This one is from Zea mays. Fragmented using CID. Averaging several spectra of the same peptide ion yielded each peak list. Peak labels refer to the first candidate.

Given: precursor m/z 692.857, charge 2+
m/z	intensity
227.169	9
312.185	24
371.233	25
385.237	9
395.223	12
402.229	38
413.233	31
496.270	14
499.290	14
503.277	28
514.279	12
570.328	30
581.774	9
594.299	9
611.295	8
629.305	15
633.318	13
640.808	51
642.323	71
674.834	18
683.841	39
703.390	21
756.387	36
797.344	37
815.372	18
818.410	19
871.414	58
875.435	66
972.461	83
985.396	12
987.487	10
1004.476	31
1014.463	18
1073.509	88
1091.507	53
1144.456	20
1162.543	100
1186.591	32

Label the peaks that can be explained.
{"371.23": "y3", "499.29": "y4", "570.33": "y5", "756.39": "y7", "871.41": "y8", "972.46": "y9", "1073.51": "y10", "1186.59": "y11", "642.32": "y12^2", "312.19": "b3", "413.23": "b4", "514.28": "b5", "629.31": "b6", "815.37": "b8", "1014.46": "b10", "633.32": "y12-18^2", "395.22": "b4-18", "496.27": "b5-18", "611.30": "b6-18", "385.24": "a4", "683.84": "prec-18^2"}

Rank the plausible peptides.
TPLTTDADAQPVR
Conf.: almost certain, 99%

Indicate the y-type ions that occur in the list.
y3, y4, y5, y7, y8, y9, y10, y11 and y12.